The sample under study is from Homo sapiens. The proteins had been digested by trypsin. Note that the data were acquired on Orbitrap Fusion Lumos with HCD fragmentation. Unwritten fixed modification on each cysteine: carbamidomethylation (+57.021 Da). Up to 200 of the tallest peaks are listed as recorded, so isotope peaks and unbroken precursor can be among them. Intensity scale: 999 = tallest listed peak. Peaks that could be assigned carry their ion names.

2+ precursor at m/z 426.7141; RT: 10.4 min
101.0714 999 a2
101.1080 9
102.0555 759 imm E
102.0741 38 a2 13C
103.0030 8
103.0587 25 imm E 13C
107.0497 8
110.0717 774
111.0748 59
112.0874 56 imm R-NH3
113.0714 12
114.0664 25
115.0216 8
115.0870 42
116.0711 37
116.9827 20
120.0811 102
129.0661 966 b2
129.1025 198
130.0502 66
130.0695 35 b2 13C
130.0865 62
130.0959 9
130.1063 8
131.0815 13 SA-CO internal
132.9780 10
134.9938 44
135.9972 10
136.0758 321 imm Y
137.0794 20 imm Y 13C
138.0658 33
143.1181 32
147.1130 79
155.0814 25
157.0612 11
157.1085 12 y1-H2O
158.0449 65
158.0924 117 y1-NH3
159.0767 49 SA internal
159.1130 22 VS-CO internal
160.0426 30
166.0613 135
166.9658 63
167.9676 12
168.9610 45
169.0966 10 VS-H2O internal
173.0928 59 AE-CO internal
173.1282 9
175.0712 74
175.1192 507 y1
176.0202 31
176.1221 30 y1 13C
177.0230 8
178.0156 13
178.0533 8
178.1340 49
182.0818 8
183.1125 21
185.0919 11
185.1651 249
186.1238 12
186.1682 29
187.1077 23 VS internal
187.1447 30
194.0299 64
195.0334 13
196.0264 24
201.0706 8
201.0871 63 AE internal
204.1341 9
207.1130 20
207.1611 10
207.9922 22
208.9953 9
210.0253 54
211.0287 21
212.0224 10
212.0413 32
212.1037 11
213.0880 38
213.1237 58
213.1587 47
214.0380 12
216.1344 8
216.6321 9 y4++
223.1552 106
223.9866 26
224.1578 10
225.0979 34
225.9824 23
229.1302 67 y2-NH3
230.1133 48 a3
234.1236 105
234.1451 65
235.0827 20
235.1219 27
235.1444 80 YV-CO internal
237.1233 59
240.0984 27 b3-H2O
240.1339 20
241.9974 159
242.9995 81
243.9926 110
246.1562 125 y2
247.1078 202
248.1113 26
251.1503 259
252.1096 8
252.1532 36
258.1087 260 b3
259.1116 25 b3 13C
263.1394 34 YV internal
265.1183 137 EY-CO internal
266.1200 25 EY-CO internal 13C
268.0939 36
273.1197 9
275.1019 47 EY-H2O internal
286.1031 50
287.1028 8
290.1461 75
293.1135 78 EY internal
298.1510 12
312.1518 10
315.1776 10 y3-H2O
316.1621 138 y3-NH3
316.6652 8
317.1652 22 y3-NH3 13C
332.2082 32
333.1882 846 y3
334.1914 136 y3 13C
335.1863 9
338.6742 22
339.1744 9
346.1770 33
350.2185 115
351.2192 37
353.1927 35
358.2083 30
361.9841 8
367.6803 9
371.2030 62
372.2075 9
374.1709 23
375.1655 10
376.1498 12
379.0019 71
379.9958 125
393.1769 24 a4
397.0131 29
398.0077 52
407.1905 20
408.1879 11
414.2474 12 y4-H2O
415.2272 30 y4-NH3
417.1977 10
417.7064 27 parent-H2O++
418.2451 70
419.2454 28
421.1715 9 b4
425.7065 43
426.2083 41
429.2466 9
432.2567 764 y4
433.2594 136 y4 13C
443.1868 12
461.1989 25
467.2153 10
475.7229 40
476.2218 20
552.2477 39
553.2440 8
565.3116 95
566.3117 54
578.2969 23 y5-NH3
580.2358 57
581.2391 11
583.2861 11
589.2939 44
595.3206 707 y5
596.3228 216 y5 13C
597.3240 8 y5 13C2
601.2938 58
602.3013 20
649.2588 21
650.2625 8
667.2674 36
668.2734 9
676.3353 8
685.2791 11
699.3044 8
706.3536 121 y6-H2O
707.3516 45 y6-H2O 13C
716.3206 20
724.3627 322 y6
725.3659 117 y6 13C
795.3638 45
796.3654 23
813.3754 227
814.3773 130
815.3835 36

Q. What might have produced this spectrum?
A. GAEYVSAR (near certain)

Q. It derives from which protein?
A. Splicing factor 3B subunit 1 (SF3B1, O75533), residues 1046 to 1053.

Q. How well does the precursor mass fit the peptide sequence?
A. Using the theoretical m/z of 426.7141, one obtains an error of -0.1 ppm.

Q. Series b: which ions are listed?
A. b2, b3 and b4.

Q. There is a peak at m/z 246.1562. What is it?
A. m/z 246.1562 is identified as y2, representing the last 2 residues (AR), charge 1+.